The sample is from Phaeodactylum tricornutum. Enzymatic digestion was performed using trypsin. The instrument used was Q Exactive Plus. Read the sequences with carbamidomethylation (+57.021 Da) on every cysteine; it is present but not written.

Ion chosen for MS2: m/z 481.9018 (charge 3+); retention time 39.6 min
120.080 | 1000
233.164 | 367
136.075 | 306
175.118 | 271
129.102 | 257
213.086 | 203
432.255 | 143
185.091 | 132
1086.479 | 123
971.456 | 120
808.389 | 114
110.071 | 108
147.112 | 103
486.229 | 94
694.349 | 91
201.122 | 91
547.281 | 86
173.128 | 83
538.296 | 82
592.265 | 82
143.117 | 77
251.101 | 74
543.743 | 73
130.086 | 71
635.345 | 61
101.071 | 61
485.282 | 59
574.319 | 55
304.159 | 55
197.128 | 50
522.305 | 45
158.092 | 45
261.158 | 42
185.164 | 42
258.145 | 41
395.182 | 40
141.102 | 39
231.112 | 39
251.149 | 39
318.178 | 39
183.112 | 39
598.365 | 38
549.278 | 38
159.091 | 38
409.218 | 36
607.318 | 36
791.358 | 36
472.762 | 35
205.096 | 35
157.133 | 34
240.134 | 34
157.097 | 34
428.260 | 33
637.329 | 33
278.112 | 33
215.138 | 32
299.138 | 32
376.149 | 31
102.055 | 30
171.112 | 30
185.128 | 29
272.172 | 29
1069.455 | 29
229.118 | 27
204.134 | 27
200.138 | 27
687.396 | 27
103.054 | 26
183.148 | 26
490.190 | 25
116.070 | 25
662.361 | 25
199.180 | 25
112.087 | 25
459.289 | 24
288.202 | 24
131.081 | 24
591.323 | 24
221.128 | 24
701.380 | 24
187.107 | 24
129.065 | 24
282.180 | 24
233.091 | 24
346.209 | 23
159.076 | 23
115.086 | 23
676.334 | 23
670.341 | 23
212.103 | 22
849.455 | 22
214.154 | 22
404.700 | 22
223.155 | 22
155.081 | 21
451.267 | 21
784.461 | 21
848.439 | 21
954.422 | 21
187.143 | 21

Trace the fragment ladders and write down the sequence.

Neutral mass 1442.684 Da (precursor m/z 481.9018, 3+).

y ladder (C-terminus first), start = water + proton (19.018):
y1 175.118: +156.100 = R
y2 304.159: +129.041 = E
y3 432.255: +128.096 = K
y4 547.281: +115.026 = D
y5 694.349: +147.068 = F
y6 808.389: +114.040 = N
y7 971.456: +163.067 = Y
y8 1086.479: +115.023 = D
Subtracting the last y ion from MH+: 357.21 = residues left unassigned

That gives (357.21 Da)DYNFDKER; these steps do not settle the rest.

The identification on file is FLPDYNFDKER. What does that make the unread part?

357.21: FLP, 357.205 by calculation
Calculated mass 1442.683 Da; observed 1442.684 Da.

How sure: 99%
Ions assigned: [(102.06, "Imm-E"), (112.09, "Imm-R-NH3"), (120.08, "Imm-F"), (136.08, "Imm-Y"), (158.09, "y_1-NH3"), (175.12, "y_1"), (185.09, "internal PD-CO"), (213.09, "internal PD"), (233.16, "a_2"), (240.13, "internal KE-H2O"), (258.15, "internal KE"), (261.16, "b_2"), (278.11, "internal YN"), (304.16, "y_2"), (376.15, "internal PDY"), (395.18, "y_9+++"), (404.70, "y_6++"), (432.26, "y_3"), (486.23, "y_7++"), (490.19, "internal PDYN"), (543.74, "y_8++"), (547.28, "y_4"), (592.27, "y_9++"), (676.33, "y_5-H2O"), (694.35, "y_5"), (791.36, "y_6-NH3"), (808.39, "y_6"), (954.42, "y_7-NH3"), (971.46, "y_7"), (1069.46, "y_8-NH3"), (1086.48, "y_8")]